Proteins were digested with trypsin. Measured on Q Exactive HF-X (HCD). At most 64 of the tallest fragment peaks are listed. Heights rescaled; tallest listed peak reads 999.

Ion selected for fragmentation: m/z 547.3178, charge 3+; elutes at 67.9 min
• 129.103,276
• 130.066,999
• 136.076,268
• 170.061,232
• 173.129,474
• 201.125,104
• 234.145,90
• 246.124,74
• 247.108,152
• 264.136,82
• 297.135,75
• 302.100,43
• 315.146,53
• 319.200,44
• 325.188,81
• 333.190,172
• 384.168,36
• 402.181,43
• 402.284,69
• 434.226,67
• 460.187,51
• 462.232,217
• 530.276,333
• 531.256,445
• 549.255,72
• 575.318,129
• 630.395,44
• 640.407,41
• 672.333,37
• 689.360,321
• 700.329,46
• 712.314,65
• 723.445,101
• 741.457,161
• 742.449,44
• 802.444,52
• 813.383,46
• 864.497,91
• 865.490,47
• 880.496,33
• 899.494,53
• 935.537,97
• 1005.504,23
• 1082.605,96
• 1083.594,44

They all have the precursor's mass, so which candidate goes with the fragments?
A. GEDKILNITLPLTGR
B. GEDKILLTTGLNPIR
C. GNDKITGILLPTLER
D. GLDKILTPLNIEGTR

Candidate D, GLDKILTPLNIEGTR.

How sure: high, 99%
Interpreted peaks: 333.190: y_3+, 462.232: y_4+, 575.318: y_5+, 689.360: y_6+, 802.444: y_7+, 899.494: y_8+, 640.407: b_6+, 741.457: b_7+, 672.333: y_6-NH3+, 723.445: b_7-H2O+, 325.188: int PLN